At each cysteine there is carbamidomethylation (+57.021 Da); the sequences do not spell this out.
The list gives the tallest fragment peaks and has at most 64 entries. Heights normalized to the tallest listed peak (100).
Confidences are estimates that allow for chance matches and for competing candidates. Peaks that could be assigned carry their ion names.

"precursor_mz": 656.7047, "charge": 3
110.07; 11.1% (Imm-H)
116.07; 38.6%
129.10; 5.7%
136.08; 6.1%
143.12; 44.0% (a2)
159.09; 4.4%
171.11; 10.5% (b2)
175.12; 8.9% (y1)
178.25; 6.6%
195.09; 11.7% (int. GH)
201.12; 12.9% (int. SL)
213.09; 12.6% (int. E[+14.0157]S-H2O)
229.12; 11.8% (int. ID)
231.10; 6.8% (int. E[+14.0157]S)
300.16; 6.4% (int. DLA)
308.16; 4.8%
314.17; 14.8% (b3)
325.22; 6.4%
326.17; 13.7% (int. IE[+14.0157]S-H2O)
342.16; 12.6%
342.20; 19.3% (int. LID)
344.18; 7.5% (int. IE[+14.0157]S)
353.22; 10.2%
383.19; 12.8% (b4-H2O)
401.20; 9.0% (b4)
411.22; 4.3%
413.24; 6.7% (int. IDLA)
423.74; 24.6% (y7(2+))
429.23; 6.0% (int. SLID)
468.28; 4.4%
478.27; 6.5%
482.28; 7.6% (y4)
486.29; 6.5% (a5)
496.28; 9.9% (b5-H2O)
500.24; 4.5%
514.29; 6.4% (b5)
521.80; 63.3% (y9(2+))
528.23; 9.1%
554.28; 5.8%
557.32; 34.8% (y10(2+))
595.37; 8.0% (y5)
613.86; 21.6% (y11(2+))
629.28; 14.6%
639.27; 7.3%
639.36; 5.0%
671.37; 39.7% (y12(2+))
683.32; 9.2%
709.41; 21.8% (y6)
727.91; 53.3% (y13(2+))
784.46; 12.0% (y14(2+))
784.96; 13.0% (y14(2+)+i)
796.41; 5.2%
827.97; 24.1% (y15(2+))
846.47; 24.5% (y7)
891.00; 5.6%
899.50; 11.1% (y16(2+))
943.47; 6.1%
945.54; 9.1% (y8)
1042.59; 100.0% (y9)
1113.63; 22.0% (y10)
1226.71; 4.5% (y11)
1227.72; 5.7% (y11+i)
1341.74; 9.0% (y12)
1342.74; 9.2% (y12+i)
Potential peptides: {"GIE[+14.0157]SLIDLAPVHNLGHLR": "90%"}
Mods: methylation on E3; Chemical formula: C88H146N26O25; Theoretical neutral mass: 1967.0952 Da; Mass error: -1.5 ppm; Share of listed intensity explained: 81%; Bonds covered: 14 of 17; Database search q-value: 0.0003; Protein: Acetate kinase (ackA, A0A1P8JJ29); Taxon: Prevotella intermedia; Neutral mass: 1967.092 Da

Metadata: Taxon: Prevotella intermedia ATCC 25611 = DSM 20706. The peptides result from digestion with trypsin. Mass spectrometer used: Orbitrap Fusion Lumos.